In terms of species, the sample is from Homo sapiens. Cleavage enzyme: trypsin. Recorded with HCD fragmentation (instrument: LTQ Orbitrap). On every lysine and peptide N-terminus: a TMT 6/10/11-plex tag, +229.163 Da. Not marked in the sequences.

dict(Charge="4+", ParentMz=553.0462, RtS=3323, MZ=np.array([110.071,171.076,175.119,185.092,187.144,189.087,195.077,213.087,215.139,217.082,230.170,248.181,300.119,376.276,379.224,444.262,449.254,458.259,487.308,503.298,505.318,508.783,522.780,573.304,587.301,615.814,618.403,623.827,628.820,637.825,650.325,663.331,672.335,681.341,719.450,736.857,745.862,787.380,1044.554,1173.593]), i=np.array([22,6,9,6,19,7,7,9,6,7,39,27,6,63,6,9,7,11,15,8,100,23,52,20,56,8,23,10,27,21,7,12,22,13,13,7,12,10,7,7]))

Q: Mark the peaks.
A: y1 +K at 376.276; y2 +E at 505.318; y3 +L at 618.403; y4 +T at 719.450; b4 2+ at 379.224; b6 2+ +GT at 458.259; b7 +E at 1044.554; b7 2+ at 522.780; b8 +E at 1173.593; b8 2+ at 587.301; b9 2+ +T at 637.825; b10 2+ +S at 681.341; b11 2+ +E at 745.862; y2-H2O at 487.308; b6-H2O 2+ at 449.254; b9-H2O 2+ at 628.820; b10-H2O 2+ at 672.335; b11-H2O 2+ at 736.857; b12-H2O 2+ at 787.380; int TS-H2O at 171.076; int TL-CO at 187.144; int TS at 189.087; int TL at 215.139; int SE at 217.082; cleaved tag at 230.170

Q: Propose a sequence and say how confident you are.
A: RLEEGTEETSETLEK [99%]

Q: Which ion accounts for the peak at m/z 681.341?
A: The peak at m/z 681.341 comes from b10 2+, that is, the first 10 residues (RLEEGTEETS), charge 2+.

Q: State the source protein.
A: Golgin subfamily A member 3 (GOLGA3, Q08378), residues 798 to 812.

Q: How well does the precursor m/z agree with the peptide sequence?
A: Calculated m/z: 553.0455; error: +1.3 ppm.

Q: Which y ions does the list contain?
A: y1, y2, y3 and y4.